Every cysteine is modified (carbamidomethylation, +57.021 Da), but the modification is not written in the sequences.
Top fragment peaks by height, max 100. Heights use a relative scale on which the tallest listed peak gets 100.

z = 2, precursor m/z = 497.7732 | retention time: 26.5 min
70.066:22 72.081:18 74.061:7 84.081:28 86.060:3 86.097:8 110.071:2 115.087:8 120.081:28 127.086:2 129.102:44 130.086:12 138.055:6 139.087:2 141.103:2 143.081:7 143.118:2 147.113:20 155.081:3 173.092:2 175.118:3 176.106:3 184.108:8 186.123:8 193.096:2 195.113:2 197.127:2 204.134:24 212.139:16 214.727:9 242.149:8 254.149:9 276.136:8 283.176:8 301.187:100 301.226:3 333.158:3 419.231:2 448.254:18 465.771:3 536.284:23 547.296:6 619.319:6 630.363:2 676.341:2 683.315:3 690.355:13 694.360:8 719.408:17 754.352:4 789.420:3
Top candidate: M[Oxidation]KGTIFPGK
ID confidence: 99%
Mods: oxidation on M1 | Monoisotopic mass: 993.5317 Da | Precursor error: +0.1 ppm | Share of listed intensity explained: 72% | Precursor neutral mass: 993.532 Da | Order taken from the database: M1-K2, T4-I5
Peaks accounted for: [(70.07, "Imm-P"), (74.06, "Imm-T"), (84.08, "Imm-K-NH3"), (86.10, "Imm-L/I"), (120.08, "Imm-F"), (127.09, "int. PG-CO"), (129.10, "y1-H2O"), (130.09, "y1-NH3"), (147.11, "y1"), (155.08, "int. PG"), (186.12, "y2-H2O"), (204.13, "y2"), (212.14, "b2-CH4SO"), (276.14, "b2"), (283.18, "y3-H2O"), (301.19, "y3"), (333.16, "b3"), (419.23, "int. GTIF"), (448.25, "y4"), (465.77, "precursor-CH4SO(2+)"), (547.30, "b5"), (630.36, "b6-CH4SO"), (676.34, "b6-H2O"), (694.36, "b6"), (719.41, "y7")]
Probably co-isolated: AAVAM[Oxidation]PYTR/2 at m/z 498.25, with b2 143.08, y1 175.12, b3 242.15, y4 536.28, y5 683.32, y6 754.35

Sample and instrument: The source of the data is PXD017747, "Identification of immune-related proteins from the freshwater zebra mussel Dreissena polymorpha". The biological material was derived from Dreissena polymorpha. The digesting enzyme was trypsin. These spectra were measured on Q Exactive HF.